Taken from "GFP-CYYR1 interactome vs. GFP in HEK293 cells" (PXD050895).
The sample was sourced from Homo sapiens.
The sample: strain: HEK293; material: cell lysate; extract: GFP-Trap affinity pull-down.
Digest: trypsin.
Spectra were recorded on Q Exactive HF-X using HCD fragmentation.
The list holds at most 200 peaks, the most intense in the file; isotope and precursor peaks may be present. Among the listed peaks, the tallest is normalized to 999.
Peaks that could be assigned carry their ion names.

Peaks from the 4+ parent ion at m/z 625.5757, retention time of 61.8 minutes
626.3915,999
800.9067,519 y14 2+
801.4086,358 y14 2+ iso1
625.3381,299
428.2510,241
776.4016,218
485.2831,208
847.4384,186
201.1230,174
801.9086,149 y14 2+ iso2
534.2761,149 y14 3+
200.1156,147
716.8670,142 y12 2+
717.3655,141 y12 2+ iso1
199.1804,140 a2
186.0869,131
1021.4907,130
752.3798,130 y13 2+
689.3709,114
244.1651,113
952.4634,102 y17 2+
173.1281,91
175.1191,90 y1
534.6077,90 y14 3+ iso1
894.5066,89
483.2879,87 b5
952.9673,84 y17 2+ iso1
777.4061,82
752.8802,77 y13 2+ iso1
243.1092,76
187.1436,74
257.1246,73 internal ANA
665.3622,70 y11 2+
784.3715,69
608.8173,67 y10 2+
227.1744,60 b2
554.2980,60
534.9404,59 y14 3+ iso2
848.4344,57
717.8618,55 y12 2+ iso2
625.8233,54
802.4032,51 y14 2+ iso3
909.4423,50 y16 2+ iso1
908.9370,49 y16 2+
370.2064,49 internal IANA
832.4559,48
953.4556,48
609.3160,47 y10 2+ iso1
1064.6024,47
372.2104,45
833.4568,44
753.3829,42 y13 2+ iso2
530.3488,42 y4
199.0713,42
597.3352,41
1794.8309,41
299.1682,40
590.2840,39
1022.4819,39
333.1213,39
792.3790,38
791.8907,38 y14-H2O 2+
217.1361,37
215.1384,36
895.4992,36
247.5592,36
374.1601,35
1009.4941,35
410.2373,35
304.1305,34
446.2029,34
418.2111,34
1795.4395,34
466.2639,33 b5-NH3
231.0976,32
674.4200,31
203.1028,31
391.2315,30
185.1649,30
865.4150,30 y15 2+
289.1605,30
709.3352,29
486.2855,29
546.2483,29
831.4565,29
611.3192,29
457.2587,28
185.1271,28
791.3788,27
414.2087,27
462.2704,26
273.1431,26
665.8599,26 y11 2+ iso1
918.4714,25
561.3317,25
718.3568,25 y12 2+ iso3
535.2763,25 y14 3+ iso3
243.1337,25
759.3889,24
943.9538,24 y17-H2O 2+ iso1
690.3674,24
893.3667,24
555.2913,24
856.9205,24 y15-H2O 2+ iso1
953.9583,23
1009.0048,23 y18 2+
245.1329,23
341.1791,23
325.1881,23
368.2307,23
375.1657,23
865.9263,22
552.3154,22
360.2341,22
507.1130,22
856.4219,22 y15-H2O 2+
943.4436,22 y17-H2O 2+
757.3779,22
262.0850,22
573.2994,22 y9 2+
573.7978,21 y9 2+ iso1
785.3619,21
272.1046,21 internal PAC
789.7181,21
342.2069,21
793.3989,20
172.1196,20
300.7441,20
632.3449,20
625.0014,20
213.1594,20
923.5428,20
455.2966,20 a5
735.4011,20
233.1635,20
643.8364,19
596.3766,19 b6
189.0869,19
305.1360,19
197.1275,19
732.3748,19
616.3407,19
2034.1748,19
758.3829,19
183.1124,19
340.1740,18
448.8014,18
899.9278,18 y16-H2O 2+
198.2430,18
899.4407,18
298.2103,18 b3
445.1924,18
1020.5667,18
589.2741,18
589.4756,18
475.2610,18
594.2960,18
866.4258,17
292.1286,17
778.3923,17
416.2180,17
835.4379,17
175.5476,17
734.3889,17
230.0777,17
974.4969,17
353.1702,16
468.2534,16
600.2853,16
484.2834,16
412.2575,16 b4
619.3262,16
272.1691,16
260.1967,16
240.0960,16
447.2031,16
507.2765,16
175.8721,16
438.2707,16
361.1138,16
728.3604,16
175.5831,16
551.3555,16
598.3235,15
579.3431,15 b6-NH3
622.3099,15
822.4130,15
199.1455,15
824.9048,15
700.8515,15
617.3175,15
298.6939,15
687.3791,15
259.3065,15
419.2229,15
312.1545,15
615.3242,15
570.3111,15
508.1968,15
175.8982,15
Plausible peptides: {"IIANALSSEPACLAEIEEDKARR": "99%"}
PTMs: none; Theoretical neutral mass: 2498.2799 Da; Explained intensity: 34%; Backbone bonds with an ion: 15 of 22; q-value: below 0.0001; Protein: DNA-dependent protein kinase catalytic subunit (PRKDC, P78527); Taxon: Homo sapiens; Neutral mass: 2498.274 Da; Stretches of unproven order: E15-D19, K20-R22